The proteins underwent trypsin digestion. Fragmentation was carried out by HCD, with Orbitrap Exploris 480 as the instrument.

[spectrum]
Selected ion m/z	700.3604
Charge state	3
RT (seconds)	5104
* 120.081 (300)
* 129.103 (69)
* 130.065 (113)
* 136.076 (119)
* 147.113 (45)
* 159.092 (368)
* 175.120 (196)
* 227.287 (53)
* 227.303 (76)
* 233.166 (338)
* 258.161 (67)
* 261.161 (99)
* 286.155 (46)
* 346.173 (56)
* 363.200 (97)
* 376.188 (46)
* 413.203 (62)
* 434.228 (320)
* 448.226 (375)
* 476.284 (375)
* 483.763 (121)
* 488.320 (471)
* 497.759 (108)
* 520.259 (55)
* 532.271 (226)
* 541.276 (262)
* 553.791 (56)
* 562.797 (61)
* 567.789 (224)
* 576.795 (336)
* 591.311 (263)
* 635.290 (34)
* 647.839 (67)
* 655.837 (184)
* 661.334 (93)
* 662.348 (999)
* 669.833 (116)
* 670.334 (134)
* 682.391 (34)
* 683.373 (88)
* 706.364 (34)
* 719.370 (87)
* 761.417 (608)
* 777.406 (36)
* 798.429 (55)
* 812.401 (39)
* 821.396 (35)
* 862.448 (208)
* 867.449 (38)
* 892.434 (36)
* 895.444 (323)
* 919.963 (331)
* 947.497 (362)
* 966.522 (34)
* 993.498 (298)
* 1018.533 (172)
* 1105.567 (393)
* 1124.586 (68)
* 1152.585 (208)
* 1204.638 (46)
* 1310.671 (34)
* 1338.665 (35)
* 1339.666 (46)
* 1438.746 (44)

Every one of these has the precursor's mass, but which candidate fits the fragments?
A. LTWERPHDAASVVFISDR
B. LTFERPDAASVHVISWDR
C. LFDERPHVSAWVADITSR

C.

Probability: 99%
Annotation:
  662.348 y6
  761.417 y7
  1105.567 y10
  448.226 b7(2+)
  476.284 y4
  159.092 imm W
  947.497 y8
  233.166 a2
  576.795 b10(2+)
  919.963 y16(2+)
  895.444 b7
  120.081 imm F
  993.498 y17(2+)
  591.311 y5
  541.276 b9(2+)
  532.271 b9-18(2+)
  567.789 b10-18(2+)
  1152.585 b10
  862.448 y15(2+)
  175.120 y1
  1018.533 y9
  670.334 b11(2+) M+1
  669.833 b11(2+)
  497.759 b8(2+)
  261.161 b2
  363.200 y3
  661.334 b5
  719.370 b12(2+)
  1124.586 a10
  258.161 internal WV-28
  346.173 y3-17
  1339.666 b11 M+1
  1204.638 y11
  286.155 internal WV
  376.188 b3
  1438.746 y13
  812.401 b14(2+)
  867.449 a7
  1338.665 b11
  1310.671 a11